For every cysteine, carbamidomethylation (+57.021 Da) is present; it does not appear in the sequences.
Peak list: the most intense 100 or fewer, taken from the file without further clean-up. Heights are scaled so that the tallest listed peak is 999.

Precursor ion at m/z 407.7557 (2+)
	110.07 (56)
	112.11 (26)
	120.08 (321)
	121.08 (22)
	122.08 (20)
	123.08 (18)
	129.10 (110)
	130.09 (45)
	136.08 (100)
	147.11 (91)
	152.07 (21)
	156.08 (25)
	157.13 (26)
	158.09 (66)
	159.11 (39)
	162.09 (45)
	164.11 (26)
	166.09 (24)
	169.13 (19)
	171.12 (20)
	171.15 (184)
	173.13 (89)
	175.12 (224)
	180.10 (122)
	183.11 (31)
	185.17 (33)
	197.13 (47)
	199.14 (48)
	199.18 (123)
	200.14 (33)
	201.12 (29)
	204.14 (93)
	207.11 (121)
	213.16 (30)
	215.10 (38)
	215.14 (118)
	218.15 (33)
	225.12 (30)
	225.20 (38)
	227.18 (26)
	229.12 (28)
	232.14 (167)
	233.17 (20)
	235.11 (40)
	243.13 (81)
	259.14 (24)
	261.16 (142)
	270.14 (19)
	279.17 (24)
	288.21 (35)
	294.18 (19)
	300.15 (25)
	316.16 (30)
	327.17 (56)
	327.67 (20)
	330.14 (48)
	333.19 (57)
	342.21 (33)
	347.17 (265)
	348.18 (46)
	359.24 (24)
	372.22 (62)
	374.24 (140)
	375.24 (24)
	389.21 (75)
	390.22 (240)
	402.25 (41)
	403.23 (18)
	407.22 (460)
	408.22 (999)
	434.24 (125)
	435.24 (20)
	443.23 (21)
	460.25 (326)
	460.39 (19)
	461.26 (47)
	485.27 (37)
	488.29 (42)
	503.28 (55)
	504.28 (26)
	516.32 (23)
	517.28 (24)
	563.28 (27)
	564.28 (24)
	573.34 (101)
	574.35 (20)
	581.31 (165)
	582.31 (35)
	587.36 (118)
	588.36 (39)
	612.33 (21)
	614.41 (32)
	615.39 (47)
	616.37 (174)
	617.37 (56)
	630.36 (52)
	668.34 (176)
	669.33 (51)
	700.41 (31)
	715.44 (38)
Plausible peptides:
* VVLELGGK (prob. 99%)
Mods: none
Chemical formula: C37H67N9O11
Calculated monoisotopic mass: 813.4960 Da
Intensity explained: 15%
Cleavages seen: 7 of 7
Neutral mass: 813.497 Da
Order taken from the database: none
Fragment ions:
y1-H2O 129.10
y1-NH3 130.09
y1 147.11
a2 171.15
b2 199.14
y2 204.14
y3 261.16
y4 374.24
y4 isotope 375.24
y5 503.28
y6 616.37
y6 isotope 617.37
y7 715.44

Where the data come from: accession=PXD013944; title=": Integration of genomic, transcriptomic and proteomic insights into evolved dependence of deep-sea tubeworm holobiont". The sample: organism: Paraescarpia echinospica with endosymbiont; material: trophosome; setting: deep-sea cold seep. enzyme=trypsin. Acquired on LTQ Orbitrap.